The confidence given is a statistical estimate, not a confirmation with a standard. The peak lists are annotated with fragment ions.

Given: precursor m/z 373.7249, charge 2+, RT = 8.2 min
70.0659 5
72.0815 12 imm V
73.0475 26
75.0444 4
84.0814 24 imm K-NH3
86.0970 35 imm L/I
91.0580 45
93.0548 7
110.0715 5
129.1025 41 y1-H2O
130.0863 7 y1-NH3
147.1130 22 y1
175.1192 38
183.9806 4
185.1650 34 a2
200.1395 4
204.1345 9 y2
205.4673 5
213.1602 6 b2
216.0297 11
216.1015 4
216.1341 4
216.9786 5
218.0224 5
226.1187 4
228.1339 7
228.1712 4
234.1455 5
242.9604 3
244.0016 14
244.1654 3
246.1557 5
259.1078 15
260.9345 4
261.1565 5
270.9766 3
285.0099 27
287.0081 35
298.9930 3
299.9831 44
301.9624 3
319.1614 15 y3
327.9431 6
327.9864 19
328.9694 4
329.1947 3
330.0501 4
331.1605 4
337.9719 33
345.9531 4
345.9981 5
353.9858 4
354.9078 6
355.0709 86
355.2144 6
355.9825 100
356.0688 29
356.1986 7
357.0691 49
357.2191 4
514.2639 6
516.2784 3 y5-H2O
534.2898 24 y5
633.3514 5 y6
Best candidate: LVSKDGK - fairly high, 95%
Mods: none; Molecular formula: C32H59N9O11; Precursor mass error: +2.5 ppm; Bonds covered: 5 of 6; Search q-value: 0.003; From protein: Nucleolin (NCL, P19338); Location: 421-427; Protein's organism: Homo sapiens; Measured neutral mass: 745.435 Da; Order not fixed by the main ion series: S3-K4

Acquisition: The material is from Homo sapiens. The sample: material: cells; extract: anti-Flag immunoprecipitation. Digestion protease: trypsin. Peptides were fragmented with HCD and the spectra were recorded on Q Exactive HF.